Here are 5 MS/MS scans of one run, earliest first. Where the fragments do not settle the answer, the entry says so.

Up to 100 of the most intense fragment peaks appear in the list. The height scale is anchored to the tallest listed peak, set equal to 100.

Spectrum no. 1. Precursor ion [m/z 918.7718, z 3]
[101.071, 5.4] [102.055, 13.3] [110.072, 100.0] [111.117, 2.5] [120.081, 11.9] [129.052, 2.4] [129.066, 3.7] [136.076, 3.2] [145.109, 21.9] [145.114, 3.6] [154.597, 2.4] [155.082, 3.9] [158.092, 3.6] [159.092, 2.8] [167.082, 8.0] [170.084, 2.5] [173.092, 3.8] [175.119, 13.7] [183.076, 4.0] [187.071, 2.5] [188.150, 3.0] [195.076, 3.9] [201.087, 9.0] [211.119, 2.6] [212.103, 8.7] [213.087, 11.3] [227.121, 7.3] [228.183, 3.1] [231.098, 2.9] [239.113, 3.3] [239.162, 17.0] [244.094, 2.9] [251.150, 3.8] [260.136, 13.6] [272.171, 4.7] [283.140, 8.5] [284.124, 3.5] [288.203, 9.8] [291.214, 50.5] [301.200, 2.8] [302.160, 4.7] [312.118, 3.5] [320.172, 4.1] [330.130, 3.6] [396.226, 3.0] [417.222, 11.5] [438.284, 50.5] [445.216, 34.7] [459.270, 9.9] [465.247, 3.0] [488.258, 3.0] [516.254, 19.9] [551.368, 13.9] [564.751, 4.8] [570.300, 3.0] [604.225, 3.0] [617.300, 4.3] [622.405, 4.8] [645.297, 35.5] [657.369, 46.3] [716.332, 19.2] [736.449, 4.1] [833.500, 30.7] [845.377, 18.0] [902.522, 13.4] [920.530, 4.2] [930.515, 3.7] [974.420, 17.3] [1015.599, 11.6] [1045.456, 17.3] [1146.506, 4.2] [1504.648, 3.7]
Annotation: 291.21 -> y(1) +K[iTRAQ4plex], 438.28 -> y(2) +F, 551.37 -> y(3) +I, 622.41 -> y(4) +A, 736.45 -> y(5) +N, 833.50 -> y(6) +P, 920.53 -> y(7) +S, 260.14 -> b(1) +[iTRAQ4plex]-N[Deamidated], 445.22 -> b(3) +GQ, 516.25 -> b(4) +A, 645.30 -> b(5) +E, 716.33 -> b(6) +A, 845.38 -> b(7) +E, 974.42 -> b(8) +E, 1045.46 -> b(9) +A, 902.52 -> y(7)-18, 1015.60 -> y(8)-18, 417.22 -> a(3), 488.26 -> a(4), 617.30 -> a(5), 173.09 -> internal-AE-28, 183.08 -> internal-AE-18, 201.09 -> internal-AE, 211.12 -> internal-TH-28, 212.10 -> internal-PN, 239.11 -> internal-TH, 251.15 -> internal-HI, 283.14 -> internal-PNA, 312.12 -> internal-EAE-18, 330.13 -> internal-EAE, 396.23 -> internal-PNAI, 101.07 -> imm(Q), 102.06 -> imm(E), 110.07 -> imm(H), 120.08 -> imm(F), 145.11 -> tag ion
Top candidate: [iTRAQ4plex]-N[Deamidated]GQAEAEEAT[Phospho]EQTHISPNAIFK[iTRAQ4plex] [probable]
Modified residues: an iTRAQ 4-plex tag on the N-terminus, deamidation on N1, phosphorylation on T10 and an iTRAQ 4-plex tag on K22
Theoretical neutral mass: 2753.2789 Da
Organism: Mus musculus
Stretches of unproven order: G2-Q3, T10-I15

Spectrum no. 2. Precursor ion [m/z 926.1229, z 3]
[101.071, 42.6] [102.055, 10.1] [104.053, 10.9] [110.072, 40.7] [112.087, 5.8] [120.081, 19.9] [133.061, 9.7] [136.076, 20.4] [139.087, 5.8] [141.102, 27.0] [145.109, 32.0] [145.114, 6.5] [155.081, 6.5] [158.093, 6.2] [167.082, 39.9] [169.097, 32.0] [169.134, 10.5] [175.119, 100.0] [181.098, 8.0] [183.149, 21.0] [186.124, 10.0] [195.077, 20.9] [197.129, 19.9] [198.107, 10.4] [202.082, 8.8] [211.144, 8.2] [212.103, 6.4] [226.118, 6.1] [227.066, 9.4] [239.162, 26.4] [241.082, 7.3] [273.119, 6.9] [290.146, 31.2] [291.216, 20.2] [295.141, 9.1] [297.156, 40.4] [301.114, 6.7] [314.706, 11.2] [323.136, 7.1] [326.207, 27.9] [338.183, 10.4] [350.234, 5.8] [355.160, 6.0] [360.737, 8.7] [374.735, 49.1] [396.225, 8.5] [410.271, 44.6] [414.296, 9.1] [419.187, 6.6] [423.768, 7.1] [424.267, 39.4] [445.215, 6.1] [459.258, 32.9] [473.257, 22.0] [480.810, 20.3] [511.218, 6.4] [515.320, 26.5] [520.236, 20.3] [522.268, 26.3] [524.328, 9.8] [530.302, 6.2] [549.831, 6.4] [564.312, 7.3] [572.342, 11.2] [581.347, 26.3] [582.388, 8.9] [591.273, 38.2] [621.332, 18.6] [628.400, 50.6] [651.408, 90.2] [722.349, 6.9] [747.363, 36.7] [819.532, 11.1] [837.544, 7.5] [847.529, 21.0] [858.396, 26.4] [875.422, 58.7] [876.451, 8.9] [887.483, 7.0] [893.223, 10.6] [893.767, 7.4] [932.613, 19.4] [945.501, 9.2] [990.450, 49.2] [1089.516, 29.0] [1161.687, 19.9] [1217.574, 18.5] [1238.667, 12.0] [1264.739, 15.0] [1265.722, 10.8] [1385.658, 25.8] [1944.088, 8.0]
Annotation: 175.12 -> y(1) +R, 290.15 -> y(2) +D, 419.19 -> y(3) +E, 520.24 -> y(4) +T, 591.27 -> y(5) +A, 747.36 -> y(7) +GV, 875.42 -> y(8) +Q, 990.45 -> y(9) +D, 1089.52 -> y(10) +V, 1217.57 -> y(11) +Q, 1385.66 -> y(13) +PA, 414.30 -> b(2) +[iTRAQ4plex]-RL, 582.39 -> b(4) +PA, 945.50 -> b(7) +S[Phospho]PV, 473.26 -> b(7)^2, 158.09 -> y(1)-17, 273.12 -> y(2)-17, 858.40 -> y(8)-17, 651.41 -> b(5)-98, 326.21 -> b(5)-98^2, 374.74 -> b(6)-98^2, 847.53 -> b(7)-98, 424.27 -> b(7)-98^2, 480.81 -> b(8)-98^2, 524.33 -> b(9)-98^2, 564.31 -> b(9)-18^2, 1161.69 -> b(10)-98, 581.35 -> b(10)-98^2, 621.33 -> b(10)-18^2, 141.10 -> internal-PA-28, 169.10 -> internal-PA, 169.13 -> internal-PV-28, 183.15 -> internal-LP-28, 197.13 -> internal-PV, 202.08 -> internal-SN, 211.14 -> internal-LP, 297.16 -> internal-PAQ, 301.11 -> internal-DQG, 396.23 -> internal-PAQV, 101.07 -> imm(Q), 102.06 -> imm(E), 104.05 -> imm(M), 112.09 -> imm(R-17), 145.11 -> tag ion
Top candidate: [iTRAQ4plex]-RLPAS[Phospho]PVISNMPAQVDQGVATEDR at M+1 [secure]
Modified residues: an iTRAQ 4-plex tag on the N-terminus and phosphorylation on S5
Theoretical neutral mass: 2774.3544 Da
Organism: Mus musculus
Stretches of unproven order: R1-L2, P3-A4, S5-V7, I8-M11, P12-A13, G18-V19

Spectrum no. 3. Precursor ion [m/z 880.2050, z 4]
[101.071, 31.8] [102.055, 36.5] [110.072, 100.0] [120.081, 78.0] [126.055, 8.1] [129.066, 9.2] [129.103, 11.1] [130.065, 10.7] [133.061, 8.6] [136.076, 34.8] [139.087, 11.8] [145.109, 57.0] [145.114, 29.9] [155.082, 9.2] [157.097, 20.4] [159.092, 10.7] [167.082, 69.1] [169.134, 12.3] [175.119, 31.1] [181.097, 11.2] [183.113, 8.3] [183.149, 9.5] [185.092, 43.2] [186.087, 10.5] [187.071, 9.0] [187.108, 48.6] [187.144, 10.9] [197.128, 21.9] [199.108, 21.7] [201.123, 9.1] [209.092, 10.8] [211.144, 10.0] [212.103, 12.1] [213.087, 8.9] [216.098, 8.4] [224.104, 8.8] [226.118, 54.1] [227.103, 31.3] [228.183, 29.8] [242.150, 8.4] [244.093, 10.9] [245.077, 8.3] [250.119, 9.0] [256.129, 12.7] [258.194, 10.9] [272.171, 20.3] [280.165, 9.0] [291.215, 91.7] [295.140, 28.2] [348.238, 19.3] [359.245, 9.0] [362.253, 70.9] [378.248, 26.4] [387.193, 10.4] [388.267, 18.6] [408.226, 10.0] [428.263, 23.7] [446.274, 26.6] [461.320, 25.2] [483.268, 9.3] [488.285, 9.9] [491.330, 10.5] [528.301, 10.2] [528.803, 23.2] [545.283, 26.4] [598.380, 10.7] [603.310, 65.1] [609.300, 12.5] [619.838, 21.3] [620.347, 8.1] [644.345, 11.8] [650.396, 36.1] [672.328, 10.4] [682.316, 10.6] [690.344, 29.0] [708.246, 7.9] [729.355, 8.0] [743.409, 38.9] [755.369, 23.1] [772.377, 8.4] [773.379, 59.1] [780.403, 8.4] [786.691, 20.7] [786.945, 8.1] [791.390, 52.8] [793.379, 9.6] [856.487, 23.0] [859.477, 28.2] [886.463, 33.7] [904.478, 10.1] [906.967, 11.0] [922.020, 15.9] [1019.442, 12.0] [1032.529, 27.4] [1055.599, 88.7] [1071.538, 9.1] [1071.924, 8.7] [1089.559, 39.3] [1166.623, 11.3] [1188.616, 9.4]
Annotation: 291.22 -> y(1) +K[iTRAQ4plex], 362.25 -> y(2) +A, 461.32 -> y(3) +V, 598.38 -> y(4) +H, 859.48 -> y(7) +SSS, 1055.60 -> y(9) +PV, 528.30 -> y(9)^2, 258.19 -> b(1) +[iTRAQ4plex]-L, 359.25 -> b(2) +T, 488.29 -> b(3) +E, 603.31 -> b(4) +D, 690.34 -> b(5) +S, 791.39 -> b(6) +T, 904.48 -> b(7) +L, 1032.53 -> b(8) +Q, 1089.56 -> b(9) +G, 1188.62 -> b(10) +V, 1166.62 -> y(10)-17, 672.33 -> b(5)-18, 773.38 -> b(6)-18, 886.46 -> b(7)-18, 1071.54 -> b(9)-18, 186.09 -> internal-GAG, 242.15 -> internal-LGA, 101.07 -> imm(Q), 102.06 -> imm(E), 110.07 -> imm(H), 145.11 -> tag ion, 528.80 -> y(9)^2 iso1
Top candidate: [iTRAQ4plex]-LTEDSTLQGVPSLGAGGS[Phospho]PQTLQPVSSSHVAK[iTRAQ4plex] at M+1 [favoured] / [iTRAQ4plex]-LTEDSTLQGVPS[Phospho]LGAGGSPQTLQPVSSSHVAK[iTRAQ4plex] at M+1 [outside chance] / [iTRAQ4plex]-LTEDSTLQGVPSLGAGGSPQT[Phospho]LQPVSSSHVAK[iTRAQ4plex] at M+1 [outside chance]
These differ only in where the modification sits.
Organism: Mus musculus

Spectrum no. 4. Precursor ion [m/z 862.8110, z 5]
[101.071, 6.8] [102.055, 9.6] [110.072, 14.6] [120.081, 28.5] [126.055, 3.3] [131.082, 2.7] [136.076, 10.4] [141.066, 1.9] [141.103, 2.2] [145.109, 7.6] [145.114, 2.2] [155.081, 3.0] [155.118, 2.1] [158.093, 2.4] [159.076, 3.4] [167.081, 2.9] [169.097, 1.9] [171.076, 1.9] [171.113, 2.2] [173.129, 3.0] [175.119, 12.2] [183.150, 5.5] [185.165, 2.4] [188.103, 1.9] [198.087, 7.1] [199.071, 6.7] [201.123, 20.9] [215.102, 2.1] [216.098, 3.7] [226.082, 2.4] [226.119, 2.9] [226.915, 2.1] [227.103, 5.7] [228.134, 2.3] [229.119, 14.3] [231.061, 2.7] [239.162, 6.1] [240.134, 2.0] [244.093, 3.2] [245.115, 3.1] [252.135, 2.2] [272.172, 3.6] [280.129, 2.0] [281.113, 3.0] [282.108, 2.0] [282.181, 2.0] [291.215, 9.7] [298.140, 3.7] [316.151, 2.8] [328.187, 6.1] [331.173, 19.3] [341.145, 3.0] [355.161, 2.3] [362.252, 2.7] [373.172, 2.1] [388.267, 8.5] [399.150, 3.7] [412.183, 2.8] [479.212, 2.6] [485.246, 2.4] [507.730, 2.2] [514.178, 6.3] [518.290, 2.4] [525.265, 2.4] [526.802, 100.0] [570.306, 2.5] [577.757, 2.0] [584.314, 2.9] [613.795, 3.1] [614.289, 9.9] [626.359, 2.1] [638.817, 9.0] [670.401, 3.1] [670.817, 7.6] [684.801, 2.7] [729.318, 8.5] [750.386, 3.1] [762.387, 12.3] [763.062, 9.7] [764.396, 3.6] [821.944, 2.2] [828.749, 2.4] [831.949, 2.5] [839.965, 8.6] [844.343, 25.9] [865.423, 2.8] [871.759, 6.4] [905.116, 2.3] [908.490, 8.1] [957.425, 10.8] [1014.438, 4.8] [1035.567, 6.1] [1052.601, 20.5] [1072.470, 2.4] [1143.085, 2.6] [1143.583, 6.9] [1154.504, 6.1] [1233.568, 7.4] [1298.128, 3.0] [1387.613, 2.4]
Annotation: 175.12 -> y(1) +R, 272.17 -> y(2) +P, 1052.60 -> y(9), 526.80 -> y(9)^2, 584.31 -> y(10)^2 +D, 839.97 -> y(15)^2, 908.49 -> y(16)^2 +H, 1143.09 -> y(20)^2, 762.39 -> y(20)^3, 331.17 -> b(2) +[iTRAQ4plex]-AD, 485.25 -> b(4) +PG, 614.29 -> b(5) +E, 729.32 -> b(6) +D, 844.34 -> b(7) +D, 957.43 -> b(8) +L, 1014.44 -> b(9) +G, 158.09 -> y(1)-17, 1035.57 -> y(9)-17, 518.29 -> y(9)-17^2, 1154.50 -> b(11)-98, 155.08 -> internal-PG, 171.11 -> internal-LG, 173.13 -> internal-SI-28, 201.12 -> internal-SI, 215.10 -> internal-VD, 216.10 -> internal-EN-28, 226.08 -> internal-EN-18, 227.10 -> internal-EP, 228.13 -> internal-LGG, 229.12 -> internal-DL, 231.06 -> internal-DD, 244.09 -> internal-EN, 298.14 -> internal-VES-18, 316.15 -> internal-VES, 328.19 -> internal-VDI, 341.15 -> internal-PEN, 399.15 -> internal-DPGE, 514.18 -> internal-PGEDD, 102.06 -> imm(E), 110.07 -> imm(H), 145.11 -> tag ion, 1143.58 -> y(20)^2 iso1
Top candidate: [iTRAQ4plex]-ADPGEDDLGGT[Phospho]VDIVESEPENEHGVELLDPNNSIRVPR at M+2 [favoured] / [iTRAQ4plex]-ADPGEDDLGGT[Phospho]VDIVESEPEN[Deamidated]EHGVELLDPNNSIRVPR at M+1 [outside chance] / [iTRAQ4plex]-ADPGEDDLGGTVDIVES[Phospho]EPENEHGVELLDPNNSIRVPR at M+2 [outside chance]
Organism: Mus musculus

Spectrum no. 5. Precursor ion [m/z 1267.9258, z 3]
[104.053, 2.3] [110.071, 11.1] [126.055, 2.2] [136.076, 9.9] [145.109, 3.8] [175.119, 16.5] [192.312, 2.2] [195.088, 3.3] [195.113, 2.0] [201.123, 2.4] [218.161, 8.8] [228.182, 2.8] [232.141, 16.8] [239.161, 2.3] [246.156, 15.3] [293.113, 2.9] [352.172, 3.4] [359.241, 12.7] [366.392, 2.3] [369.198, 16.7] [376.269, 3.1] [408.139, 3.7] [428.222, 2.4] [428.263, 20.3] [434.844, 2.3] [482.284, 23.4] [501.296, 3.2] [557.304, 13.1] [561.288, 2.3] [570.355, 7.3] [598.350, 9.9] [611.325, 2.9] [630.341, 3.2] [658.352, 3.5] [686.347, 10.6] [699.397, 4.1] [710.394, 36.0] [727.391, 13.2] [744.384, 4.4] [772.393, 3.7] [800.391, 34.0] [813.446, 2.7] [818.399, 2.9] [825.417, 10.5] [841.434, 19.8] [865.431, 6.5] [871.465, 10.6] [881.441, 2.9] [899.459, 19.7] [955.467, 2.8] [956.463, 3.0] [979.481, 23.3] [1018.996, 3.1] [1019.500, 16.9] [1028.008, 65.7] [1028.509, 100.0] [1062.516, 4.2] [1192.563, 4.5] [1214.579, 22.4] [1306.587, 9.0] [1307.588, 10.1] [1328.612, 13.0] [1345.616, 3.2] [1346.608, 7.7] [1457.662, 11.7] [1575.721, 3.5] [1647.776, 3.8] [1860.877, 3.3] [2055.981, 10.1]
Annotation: 175.12 -> y(1) +R, 232.14 -> y(2) +G, 369.20 -> y(3) +H, 482.28 -> y(4) +L, 611.33 -> y(5) +E, 710.39 -> y(6) +V, 825.42 -> y(7) +D, 1214.58 -> y(10) +PYE, 1328.61 -> y(11) +N, 1457.66 -> y(12) +E, 865.43 -> y(13)^2 +K[iTRAQ4plex], 979.48 -> y(15)^2 +PM, 1028.01 -> y(16)^2 +P, 246.16 -> b(1) +[iTRAQ4plex]-T, 359.24 -> b(2) +L, 352.17 -> y(3)-17, 1019.00 -> y(16)-18^2, 1019.50 -> y(16)-17^2, 428.26 -> b(3)-98, 557.30 -> b(4)-98, 686.35 -> b(5)-98, 800.39 -> b(6)-98, 899.46 -> b(7)-98, 1062.52 -> b(8)-98, 1306.59 -> b(10)-98, 1647.78 -> b(13)-98, 218.16 -> a(1), 195.09 -> internal-HG, 195.11 -> internal-PP, 293.11 -> internal-YE, 408.14 -> internal-YED, 501.30 -> internal-PMK[iTRAQ4plex], 598.35 -> internal-PPMK[iTRAQ4plex], 630.34 -> internal-PMK[iTRAQ4plex]E, 727.39 -> internal-PPMK[iTRAQ4plex]E, 744.38 -> internal-PMK[iTRAQ4plex]EN, 841.43 -> internal-PPMK[iTRAQ4plex]EN, 104.05 -> imm(M), 110.07 -> imm(H), 136.08 -> imm(Y), 145.11 -> tag ion, 1028.51 -> y(16)^2 iso1, 1307.59 -> b(10)-98 iso1
Top candidate: [iTRAQ4plex]-TLS[Phospho]EENVYEDILDPPMK[iTRAQ4plex]ENPYEDVELHGR at M+2 [secure]
Modified residues: an iTRAQ 4-plex tag on the N-terminus, phosphorylation on S3 and an iTRAQ 4-plex tag on K17
Theoretical neutral mass: 3798.7579 Da
Organism: Mus musculus
Stretches of unproven order: S3-D13, P15-M16, P20-E22

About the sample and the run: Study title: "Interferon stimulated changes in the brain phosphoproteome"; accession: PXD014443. Organism of origin: Mus musculus. Recorded for this sample: material: primary astrocytes; extract: singly phosphorylated peptides; fraction: 2. The digesting enzyme was trypsin. Mass spectrometer used: Q Exactive.